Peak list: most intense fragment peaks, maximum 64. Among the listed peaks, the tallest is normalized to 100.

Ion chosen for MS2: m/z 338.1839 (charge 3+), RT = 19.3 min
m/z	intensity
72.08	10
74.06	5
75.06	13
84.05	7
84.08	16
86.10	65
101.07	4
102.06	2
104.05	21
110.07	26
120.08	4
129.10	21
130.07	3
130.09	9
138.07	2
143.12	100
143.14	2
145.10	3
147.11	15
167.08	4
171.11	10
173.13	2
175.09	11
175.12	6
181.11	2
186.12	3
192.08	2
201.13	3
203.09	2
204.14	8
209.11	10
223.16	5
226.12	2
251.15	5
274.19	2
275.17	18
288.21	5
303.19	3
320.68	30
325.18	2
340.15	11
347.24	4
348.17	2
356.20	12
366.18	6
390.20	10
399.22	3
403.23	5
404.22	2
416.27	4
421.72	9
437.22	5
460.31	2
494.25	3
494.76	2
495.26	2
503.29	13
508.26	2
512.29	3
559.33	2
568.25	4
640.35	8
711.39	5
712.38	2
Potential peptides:
#1 GIMAHIDAGK: 99%
Molecular formula: C43H73N13O13S | Theoretical neutral mass: 1011.5172 Da | Precursor mass error: +12.5 ppm | Explained intensity: 79% | Bond coverage: 8 of 9 | Protein: Ribosome-releasing factor 2, mitochondrial (GFM2, Q969S9) | Location: 74-83 | Taxon: Homo sapiens | Observed mass: 1011.530 Da | Peptide ends: one end was not made by the enzyme
Annotation:
74.06: y1++
84.08: immonium K-NH3
86.10: immonium L/I
104.05: immonium M
110.07: immonium H
129.10: y1-H2O+
130.09: y1-NH3+
143.12: a2+
147.11: y1+
171.11: b2+
175.09: int(MA-CO)
181.11: int(AH-CO)
186.12: y2-H2O+
203.09: int(MA)
204.14: y2+
209.11: int(AH)
223.16: int(HI-CO)
251.15: int(HI)
275.17: y3+
320.68: y6++
340.15: int(MAH)
356.20: y7++
366.18: int(HID)
390.20: y4+
421.72: y8++
437.22: int(AHID)
503.29: y5+
640.35: y6+
711.39: y7+

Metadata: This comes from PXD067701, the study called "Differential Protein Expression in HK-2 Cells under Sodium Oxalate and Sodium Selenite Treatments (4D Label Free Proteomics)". Sampled organism(s): Homo sapiens. Sample conditions: strain: HK-2; material: cells; treatment: sodium oxalate. Digestion: trypsin. Acquisition: HCD on Q Exactive.